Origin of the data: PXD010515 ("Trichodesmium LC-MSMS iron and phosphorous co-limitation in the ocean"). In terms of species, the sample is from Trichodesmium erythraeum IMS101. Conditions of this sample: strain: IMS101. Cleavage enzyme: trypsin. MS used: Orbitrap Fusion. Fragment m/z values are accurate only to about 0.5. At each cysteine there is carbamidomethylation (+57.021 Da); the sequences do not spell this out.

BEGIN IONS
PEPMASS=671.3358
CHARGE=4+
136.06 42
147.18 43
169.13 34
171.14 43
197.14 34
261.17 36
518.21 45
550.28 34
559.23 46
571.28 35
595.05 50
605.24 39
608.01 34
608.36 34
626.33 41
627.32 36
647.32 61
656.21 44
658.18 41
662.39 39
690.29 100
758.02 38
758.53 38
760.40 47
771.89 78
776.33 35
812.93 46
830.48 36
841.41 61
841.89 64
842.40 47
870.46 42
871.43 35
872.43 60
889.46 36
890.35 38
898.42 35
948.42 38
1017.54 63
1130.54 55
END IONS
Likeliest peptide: M[Oxidation]KEATLPTIGDDYTLEQIEKENK (prob. 0.99)
Formula: C115H188N28O43S; Theoretical neutral mass: 2681.3106 Da; Mass error: +1.3 ppm; Intensity explained: 42%; Bond coverage: 11 of 22; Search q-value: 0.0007; From protein: SnoaL-like domain-containing protein (Tery_5020, Q10UZ2); Residues: 38-60; Order taken from the database: M1-L6, T8-I9, D11-T14, E16-Q17, K20-E21
Matched peaks: y1 (147.18) | y2 (261.17) | y4 (518.21) | y5 (647.32) | y6 (760.40) | y8 (1017.54) | y9 (1130.54) | y13^2 (812.93) | y14^2 (841.89) | y16^2 (948.42) | b6 (690.29) | b5-H2O (559.23) | b8-H2O or y7-H2O (870.46) | y15^2 or b16^2 (898.42) | Y immonium (136.06)